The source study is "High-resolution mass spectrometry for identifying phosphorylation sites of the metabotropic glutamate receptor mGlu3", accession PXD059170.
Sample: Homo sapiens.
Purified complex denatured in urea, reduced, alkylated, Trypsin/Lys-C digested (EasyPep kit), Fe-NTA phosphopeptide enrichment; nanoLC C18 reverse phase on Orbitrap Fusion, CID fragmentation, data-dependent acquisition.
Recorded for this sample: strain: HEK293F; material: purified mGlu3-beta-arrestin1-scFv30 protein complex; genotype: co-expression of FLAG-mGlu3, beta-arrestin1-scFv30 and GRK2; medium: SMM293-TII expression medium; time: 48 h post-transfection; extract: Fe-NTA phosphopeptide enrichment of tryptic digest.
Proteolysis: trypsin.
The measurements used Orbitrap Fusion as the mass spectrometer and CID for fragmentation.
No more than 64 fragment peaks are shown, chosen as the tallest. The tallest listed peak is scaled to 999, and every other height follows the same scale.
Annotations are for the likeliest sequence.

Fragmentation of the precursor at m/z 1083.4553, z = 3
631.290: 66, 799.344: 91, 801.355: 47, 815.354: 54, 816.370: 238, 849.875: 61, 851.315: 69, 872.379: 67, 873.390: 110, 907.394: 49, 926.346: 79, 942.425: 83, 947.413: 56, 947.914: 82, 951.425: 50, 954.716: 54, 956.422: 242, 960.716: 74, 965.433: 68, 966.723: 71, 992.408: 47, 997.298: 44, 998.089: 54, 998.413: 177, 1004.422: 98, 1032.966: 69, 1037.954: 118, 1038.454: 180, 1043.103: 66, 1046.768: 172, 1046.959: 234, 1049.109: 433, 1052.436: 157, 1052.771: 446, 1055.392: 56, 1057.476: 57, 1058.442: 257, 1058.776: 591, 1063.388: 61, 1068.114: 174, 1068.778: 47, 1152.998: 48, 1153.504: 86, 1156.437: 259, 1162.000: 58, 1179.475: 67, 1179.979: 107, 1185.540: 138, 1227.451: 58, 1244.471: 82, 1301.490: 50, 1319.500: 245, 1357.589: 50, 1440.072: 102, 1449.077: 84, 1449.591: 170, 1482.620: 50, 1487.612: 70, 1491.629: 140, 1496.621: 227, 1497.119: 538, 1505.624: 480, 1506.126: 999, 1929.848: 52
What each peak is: none
Putative peptide: not identified
Neutral mass: 3247.344 Da